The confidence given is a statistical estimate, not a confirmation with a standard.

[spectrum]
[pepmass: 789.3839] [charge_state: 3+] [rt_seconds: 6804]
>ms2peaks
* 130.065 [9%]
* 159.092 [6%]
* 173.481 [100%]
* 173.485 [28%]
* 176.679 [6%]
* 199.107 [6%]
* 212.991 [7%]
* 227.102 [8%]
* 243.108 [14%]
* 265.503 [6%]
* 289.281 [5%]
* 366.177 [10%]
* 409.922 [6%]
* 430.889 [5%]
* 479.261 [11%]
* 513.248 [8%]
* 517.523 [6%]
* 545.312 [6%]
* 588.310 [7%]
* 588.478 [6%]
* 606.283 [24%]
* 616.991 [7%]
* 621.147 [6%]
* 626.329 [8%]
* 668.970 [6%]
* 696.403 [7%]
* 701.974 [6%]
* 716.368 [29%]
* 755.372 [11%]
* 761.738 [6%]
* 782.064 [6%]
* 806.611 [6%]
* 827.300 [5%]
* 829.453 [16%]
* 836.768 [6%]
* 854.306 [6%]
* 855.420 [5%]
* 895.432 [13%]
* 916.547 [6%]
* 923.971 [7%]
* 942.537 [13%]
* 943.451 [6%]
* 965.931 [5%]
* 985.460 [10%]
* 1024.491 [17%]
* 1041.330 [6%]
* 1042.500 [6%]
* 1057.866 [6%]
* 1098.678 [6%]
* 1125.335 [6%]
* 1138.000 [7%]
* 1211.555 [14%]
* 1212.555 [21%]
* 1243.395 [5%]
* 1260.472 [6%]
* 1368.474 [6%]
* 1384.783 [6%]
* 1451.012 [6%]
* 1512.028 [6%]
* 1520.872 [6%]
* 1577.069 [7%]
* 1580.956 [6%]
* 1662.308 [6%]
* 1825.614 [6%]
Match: VHEIFEWTLPEFNDEYVAK
Reliability: very likely
Alternative assignments: nothing close
Modifications: none
Backbone bonds with an ion: 7 of 18
Organism: Chlamydomonas reinhardtii
Order not shown by the fragments: V1-E3, W7-T8, P10-E11, F12-K19
Ions assigned:
159.092: imm. W
366.177: b3
479.261: b4
606.283: y10^2+
626.329: b5
755.372: b6
985.460: y8
1024.491: b8-H2O
1042.500: b8
1211.555: y10
1212.555: y10 isotope
Likely interfering peptide: NQILNLTTDNANILLQIDNAR (3+, m/z 789.76): b2 243.108, y5 588.310, b6 696.403, y6 716.368, y7 829.453, y8 942.537

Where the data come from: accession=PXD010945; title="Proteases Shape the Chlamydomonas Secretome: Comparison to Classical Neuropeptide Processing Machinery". Source organism: Chlamydomonas reinhardtii. Sample details: material: soluble secretome of mating gametes; extract: SDS-PAGE gel slice, tryptic digest. The proteins were cleaved with trypsin. Which instrument and fragmentation? Orbitrap Fusion and HCD.